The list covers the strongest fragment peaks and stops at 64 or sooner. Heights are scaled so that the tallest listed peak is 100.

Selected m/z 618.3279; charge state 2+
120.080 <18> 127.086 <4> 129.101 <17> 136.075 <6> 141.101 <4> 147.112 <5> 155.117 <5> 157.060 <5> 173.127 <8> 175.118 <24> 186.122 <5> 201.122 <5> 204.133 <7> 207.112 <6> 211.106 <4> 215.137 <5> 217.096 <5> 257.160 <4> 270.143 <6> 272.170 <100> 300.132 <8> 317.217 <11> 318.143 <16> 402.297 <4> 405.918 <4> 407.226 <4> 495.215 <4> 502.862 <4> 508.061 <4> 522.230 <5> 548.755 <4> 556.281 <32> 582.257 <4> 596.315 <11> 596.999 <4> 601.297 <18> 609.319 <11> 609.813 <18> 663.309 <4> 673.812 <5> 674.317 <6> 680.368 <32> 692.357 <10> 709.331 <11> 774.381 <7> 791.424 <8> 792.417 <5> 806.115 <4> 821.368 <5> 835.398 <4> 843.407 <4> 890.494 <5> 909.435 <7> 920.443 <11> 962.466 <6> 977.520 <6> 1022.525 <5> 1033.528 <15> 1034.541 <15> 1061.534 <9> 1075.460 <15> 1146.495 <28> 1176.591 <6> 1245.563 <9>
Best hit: [+57.0215]-RLNDFASTVR (80%)
Precursor neutral mass: 1234.641 Da
Fragment assignments:
ion	m/z
imm(F)	120.080
y1	175.118
y2-NH3	257.160
b4	556.281
prec-H2O^2	609.319
prec-NH3^2	609.813
y6	680.368
b6	774.381
b7-H2O	843.407
y8	909.435
b8	962.466
y9	1022.525
b9	1061.534

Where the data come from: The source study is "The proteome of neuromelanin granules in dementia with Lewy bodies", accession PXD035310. Taxonomy: Homo sapiens. Proteins were cut into peptides with trypsin. Mass spectrometer: Orbitrap Fusion Lumos. Fragmentation method: HCD.